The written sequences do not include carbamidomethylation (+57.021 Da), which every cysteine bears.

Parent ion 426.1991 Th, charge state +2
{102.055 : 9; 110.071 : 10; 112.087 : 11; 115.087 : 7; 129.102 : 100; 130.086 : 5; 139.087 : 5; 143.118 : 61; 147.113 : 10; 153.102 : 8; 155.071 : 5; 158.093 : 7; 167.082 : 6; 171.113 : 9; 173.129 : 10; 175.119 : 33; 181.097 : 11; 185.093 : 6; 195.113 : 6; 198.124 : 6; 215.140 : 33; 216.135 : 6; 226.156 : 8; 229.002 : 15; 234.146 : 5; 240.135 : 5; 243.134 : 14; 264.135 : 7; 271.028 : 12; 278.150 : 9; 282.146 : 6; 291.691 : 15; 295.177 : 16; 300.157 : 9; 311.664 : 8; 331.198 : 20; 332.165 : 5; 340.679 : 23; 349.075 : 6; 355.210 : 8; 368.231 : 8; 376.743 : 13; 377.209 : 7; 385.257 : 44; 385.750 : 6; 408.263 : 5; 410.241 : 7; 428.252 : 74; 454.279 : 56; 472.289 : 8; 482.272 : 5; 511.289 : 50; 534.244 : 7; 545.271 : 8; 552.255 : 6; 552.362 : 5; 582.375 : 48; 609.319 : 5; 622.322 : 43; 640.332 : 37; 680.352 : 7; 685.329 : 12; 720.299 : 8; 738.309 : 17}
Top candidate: LET[Phospho]PPSK (prob. 99%)
Modifications: phosphorylation on T3; Molecular formula: C34H59N8O15P; Theoretical neutral mass: 850.3838 Da; Precursor error: -0.1 ppm; Precursor neutral mass: 850.384 Da; Order taken from the database: none
Explained peaks:
{102.055 : 9 (E immonium); 110.071 : 10 (unassigned); 112.087 : 11 (unassigned); 115.087 : 7 (unassigned); 129.102 : 100 (y1-H2O); 130.086 : 5 (y1-NH3); 139.087 : 5 (unassigned); 143.118 : 61 (unassigned); 147.113 : 10 (y1); 153.102 : 8 (unassigned); 155.071 : 5 (unassigned); 158.093 : 7 (unassigned); 167.082 : 6 (unassigned); 171.113 : 9 (unassigned); 173.129 : 10 (unassigned); 175.119 : 33 (unassigned); 181.097 : 11 (unassigned); 185.093 : 6 (unassigned); 195.113 : 6 (unassigned); 198.124 : 6 (unassigned); 215.140 : 33 (a2); 216.135 : 6 (y2-H2O); 226.156 : 8 (unassigned); 229.002 : 15 (unassigned); 234.146 : 5 (y2); 240.135 : 5 (unassigned); 243.134 : 14 (b2); 264.135 : 7 (int PPS-H2O); 271.028 : 12 (unassigned); 278.150 : 9 (unassigned); 282.146 : 6 (int PPS); 291.691 : 15 (unassigned); 295.177 : 16 (unassigned); 300.157 : 9 (unassigned); 311.664 : 8 (unassigned); 331.198 : 20 (y3); 332.165 : 5 (unassigned); 340.679 : 23 (unassigned); 349.075 : 6 (unassigned); 355.210 : 8 (unassigned); 368.231 : 8 (unassigned); 376.743 : 13 (unassigned); 377.209 : 7 (prec-H3PO4²⁺); 385.257 : 44 (unassigned); 385.750 : 6 (unassigned); 408.263 : 5 (unassigned); 410.241 : 7 (y4-H2O); 428.252 : 74 (y4); 454.279 : 56 (unassigned); 472.289 : 8 (unassigned); 482.272 : 5 (unassigned); 511.289 : 50 (y5-H3PO4); 534.244 : 7 (unassigned); 545.271 : 8 (unassigned); 552.255 : 6 (unassigned); 552.362 : 5 (unassigned); 582.375 : 48 (unassigned); 609.319 : 5 (unassigned); 622.322 : 43 (unassigned); 640.332 : 37 (y6-H3PO4); 680.352 : 7 (unassigned); 685.329 : 12 (unassigned); 720.299 : 8 (y6-H2O); 738.309 : 17 (y6)}

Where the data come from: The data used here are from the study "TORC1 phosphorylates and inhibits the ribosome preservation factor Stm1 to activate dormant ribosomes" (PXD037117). Species in the dataset: Saccharomyces cerevisiae and Homo sapiens. Sample conditions: extract: phosphopeptides (Fe(III)-IMAC enrichment). Mass spectrometer used: Orbitrap Fusion Lumos.